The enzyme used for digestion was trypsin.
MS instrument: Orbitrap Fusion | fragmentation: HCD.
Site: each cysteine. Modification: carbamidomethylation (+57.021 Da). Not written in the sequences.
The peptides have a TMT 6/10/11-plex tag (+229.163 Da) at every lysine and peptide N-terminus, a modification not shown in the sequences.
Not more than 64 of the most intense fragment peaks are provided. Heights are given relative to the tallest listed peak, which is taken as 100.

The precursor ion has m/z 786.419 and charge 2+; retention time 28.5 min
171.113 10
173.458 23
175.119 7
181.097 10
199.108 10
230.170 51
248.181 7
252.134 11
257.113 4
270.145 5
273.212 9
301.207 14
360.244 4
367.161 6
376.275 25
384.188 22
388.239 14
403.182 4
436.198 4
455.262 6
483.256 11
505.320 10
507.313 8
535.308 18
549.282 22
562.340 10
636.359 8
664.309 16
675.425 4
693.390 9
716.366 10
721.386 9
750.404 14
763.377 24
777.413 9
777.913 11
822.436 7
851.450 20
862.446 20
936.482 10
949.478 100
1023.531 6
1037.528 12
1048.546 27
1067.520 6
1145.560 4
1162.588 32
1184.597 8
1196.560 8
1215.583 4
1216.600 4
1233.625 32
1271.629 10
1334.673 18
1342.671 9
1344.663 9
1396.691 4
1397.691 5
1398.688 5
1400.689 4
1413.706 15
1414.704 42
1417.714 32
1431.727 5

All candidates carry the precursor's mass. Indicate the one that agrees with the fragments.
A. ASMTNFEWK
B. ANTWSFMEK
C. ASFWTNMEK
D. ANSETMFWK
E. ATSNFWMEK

C, which is ASFWTNMEK. A count of matched b and y ions gives 6 for A, 8 for B, 16 for C, 4 for D and 10 for E.

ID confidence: 99%
Peak annotations: tag ion at 230.170; y1 at 376.275; y5 at 851.450; b3 at 535.308; b1 at 301.207; b2 at 388.239; y4 at 750.404; y6 at 1037.528; precursor-H2O^2 iso1 at 777.913; y8 at 1271.629; y2 at 505.320; b6 at 936.482; b4 at 721.386; precursor-H2O^2 at 777.413; a1 at 273.212; a4 at 693.390; a3 at 507.313; y7 at 1184.597; b8 at 1196.560; y3 at 636.359; b5 at 822.436; b7 at 1067.520; a2 at 360.244